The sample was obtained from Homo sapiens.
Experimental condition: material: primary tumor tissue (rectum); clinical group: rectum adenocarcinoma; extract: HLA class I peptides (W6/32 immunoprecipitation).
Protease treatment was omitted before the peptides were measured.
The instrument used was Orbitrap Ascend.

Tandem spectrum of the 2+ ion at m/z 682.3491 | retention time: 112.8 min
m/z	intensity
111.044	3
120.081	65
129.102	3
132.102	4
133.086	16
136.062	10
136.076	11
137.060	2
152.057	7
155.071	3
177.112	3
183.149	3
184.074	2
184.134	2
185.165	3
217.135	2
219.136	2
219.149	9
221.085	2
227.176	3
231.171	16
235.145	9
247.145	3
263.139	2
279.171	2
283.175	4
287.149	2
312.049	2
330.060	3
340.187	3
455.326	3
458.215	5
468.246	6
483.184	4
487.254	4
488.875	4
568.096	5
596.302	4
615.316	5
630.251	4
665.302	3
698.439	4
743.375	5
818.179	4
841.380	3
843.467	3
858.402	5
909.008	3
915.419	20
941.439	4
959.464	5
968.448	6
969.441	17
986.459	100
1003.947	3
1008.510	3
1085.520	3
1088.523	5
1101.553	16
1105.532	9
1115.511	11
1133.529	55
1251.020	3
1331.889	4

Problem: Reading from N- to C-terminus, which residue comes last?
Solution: Leucine or isoleucine, L/I.

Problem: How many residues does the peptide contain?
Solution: Number of residues: 12.

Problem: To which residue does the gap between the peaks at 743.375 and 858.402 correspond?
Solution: That is a gap of 115.027, so it matches aspartate (D) (residue mass 115.027).

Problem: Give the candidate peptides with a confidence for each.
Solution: FPIEQQDGAFVL
Match confidence: almost certain, 98%

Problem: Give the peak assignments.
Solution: 120.081 -> Imm-F; 132.102 -> y1; 217.135 -> a2; 219.149 -> internal FV-CO; 231.171 -> y2; 247.145 -> internal FV; 340.187 -> internal PIE; 468.246 -> internal PIEQ; 487.254 -> b4; 596.302 -> internal PIEQQ; 615.316 -> b5; 743.375 -> b6; 841.380 -> b7-NH3; 858.402 -> b7; 915.419 -> b8; 968.448 -> b9-H2O; 969.441 -> b9-NH3; 986.459 -> b9; 1101.553 -> y10-H2O; 1105.532 -> a10; 1115.511 -> b10-H2O; 1133.529 -> b10

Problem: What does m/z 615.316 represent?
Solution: The peak at m/z 615.316 belongs to b5, i.e. the first 5 residues (FPIEQ), charge 1+.